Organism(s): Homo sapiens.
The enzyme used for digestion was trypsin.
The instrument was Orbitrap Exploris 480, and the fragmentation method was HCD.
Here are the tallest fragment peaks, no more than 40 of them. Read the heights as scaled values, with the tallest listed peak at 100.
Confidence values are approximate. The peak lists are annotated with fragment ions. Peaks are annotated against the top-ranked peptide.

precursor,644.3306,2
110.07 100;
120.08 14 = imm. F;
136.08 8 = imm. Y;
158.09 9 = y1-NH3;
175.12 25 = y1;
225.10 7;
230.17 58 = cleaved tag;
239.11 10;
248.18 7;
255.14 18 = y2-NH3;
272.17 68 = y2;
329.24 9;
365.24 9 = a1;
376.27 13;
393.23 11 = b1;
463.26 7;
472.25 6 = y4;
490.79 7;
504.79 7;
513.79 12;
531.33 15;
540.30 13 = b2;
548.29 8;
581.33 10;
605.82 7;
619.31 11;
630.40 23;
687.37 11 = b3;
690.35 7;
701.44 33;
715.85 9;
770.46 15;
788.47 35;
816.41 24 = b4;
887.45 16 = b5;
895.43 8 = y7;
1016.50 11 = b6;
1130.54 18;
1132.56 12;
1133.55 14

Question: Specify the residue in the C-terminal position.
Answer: That is arginine (R).

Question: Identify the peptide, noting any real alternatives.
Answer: (+229.16)-YFFEAEPR
Estimated confidence: 99%

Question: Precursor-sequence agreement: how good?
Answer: m/z calculated: 644.3322. Resulting error: -2.5 ppm.

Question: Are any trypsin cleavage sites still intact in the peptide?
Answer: No site was missed.